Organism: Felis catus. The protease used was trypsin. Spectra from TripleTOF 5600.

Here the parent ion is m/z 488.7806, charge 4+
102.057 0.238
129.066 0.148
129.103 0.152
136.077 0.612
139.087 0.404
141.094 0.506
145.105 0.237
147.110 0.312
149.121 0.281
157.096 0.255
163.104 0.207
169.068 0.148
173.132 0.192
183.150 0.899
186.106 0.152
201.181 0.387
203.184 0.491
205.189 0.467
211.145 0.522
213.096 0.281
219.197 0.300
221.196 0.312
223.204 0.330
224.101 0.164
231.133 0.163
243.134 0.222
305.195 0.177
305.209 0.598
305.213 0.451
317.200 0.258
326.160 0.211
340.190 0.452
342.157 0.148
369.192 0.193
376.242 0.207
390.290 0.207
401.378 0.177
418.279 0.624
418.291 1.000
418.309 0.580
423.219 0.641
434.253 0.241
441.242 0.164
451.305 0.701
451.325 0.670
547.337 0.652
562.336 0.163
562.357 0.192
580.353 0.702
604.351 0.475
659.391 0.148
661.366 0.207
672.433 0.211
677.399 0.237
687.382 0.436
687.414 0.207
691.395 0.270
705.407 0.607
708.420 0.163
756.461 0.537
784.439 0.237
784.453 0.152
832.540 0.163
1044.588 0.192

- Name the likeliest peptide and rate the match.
  (itraq8)-IEGTPLETVQEK(itraq8)
Confidence in the match: secure

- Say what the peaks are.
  [(418.291, "b1"), (580.353, "y2"), (451.325, "y1"), (547.337, "b2"), (705.407, "b4"), (604.351, "b3"), (305.213, "tag ion"), (691.395, "y3-17"), (562.357, "y2-18"), (1044.588, "b7"), (708.420, "y3"), (784.453, "b5-18")]